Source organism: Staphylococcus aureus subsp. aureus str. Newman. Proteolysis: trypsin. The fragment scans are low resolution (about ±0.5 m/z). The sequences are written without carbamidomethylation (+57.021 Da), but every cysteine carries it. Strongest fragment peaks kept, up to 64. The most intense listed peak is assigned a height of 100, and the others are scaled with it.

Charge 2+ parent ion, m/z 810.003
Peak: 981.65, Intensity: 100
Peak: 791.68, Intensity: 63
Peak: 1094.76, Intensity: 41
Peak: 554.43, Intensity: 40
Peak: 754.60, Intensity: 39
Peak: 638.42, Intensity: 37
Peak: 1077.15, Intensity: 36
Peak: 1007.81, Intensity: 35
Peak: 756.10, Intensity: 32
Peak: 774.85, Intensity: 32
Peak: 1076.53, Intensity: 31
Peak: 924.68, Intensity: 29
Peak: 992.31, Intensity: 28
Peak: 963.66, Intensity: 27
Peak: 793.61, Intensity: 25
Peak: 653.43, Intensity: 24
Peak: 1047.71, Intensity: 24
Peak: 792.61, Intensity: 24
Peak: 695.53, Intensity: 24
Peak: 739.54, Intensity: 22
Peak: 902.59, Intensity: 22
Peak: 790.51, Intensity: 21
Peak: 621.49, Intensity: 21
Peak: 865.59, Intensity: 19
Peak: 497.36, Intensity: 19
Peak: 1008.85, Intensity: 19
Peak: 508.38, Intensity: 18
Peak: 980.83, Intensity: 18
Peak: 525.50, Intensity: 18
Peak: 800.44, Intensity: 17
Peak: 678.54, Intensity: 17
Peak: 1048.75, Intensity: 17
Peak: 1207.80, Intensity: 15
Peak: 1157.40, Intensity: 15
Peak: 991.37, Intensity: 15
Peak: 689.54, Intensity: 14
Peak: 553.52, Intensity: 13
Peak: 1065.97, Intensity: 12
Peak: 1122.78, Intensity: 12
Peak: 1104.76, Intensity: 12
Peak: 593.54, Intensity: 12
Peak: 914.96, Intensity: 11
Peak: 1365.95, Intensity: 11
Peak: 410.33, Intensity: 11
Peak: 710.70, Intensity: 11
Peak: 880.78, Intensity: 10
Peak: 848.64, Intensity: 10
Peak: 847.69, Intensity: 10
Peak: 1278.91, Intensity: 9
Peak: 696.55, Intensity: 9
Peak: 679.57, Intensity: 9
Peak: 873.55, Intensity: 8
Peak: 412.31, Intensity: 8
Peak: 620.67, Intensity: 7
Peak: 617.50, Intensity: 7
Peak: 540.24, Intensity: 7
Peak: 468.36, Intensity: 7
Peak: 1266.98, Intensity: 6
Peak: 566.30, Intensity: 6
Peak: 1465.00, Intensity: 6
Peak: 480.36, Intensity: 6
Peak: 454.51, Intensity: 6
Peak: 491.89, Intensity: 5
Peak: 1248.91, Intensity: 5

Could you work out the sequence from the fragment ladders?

Charge 2+ and m/z 810.003 put the neutral mass of the precursor at 1617.991 Da.

The y ladder begins at 19.018 (water plus a proton) and is read from the C-terminus:
y? 410.33: +391.31 = a gap, left open
y? 497.36: +87.03 = S
y? 554.43: +57.07 = G
y? 653.43: +99.00 = V
y? 754.60: +101.17 = T
y? 924.68: +170.08 = a gap that could be A + V, or G + L/I
y? 981.65: +56.97 = G
y? 1094.76: +113.11 = L/I
y? 1207.80: +113.04 = L/I
y? 1278.91: +71.11 = A
Mass difference, last y ion to MH+: 340.09 = a gap, left open

With a proton (1.007) as the starting point, the b ladder from the N-terminus reads:
b? 412.31: +411.30 = a gap, left open
b? 525.50: +113.19 = L/I
b? 638.42: +112.92 = L/I
b? 695.53: +57.11 = G
b? 865.59: +170.06 = a gap that could be A + V, or G + L/I
b? 1122.78: +257.19 = a gap that could be A + W, or C(+57.02) + P, or E + K/Q, or R + T
b? 1266.98: +144.20 = a gap that could be G + S
b? 1365.95: +98.97 = V
b? 1465.00: +99.05 = V
From: last b ion; to: whole peptide (MH+ - H2O); difference: 135.99 = a gap, left open

Given the precursor mass, the b ion at 1266.98 and the y ion at 410.33 break bonds that are 57.30 apart: G

Reading, N- to C-terminus: [340.09 Da]ALLG[170.06 Da]TVGSGVV[135.99 Da] (unresolved stretches are given as masses). L = Leu or Ile.

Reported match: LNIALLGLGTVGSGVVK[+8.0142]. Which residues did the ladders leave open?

- LNI: calculated 340.211, observed 340.09
- LG: calculated 170.106, observed 170.06
- K[+8.0142]: calculated 136.109, observed 135.99
Its calculated mass is 1617.991 Da, and the precursor gives 1617.991.

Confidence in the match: high, 99%
Annotated peaks:
  410.33 y4
  497.36 y5 +S
  554.43 y6 +G
  653.43 y7 +V
  754.60 y8 +T
  924.68 y10 +LG
  981.65 y11 +G
  1094.76 y12 +L
  1207.80 y13 +L
  1278.91 y14 +A
  412.31 b4
  525.50 b5 +L
  638.42 b6 +L
  695.53 b7 +G
  865.59 b9 +LG
  1122.78 b12 +TVG
  1266.98 b14 +SG
  1365.95 b15 +V
  1465.00 b16 +V
  480.36 y5-NH3
  963.66 y11-H2O
  508.38 b5-NH3
  620.67 b6-H2O
  621.49 b6-NH3
  678.54 b7-NH3
  790.51 b8-H2O
  847.69 b9-H2O
  848.64 b9-NH3
  1047.71 b11-H2O
  1104.76 b12-H2O
  1248.91 b14-H2O
  679.57 b7-NH3 isotope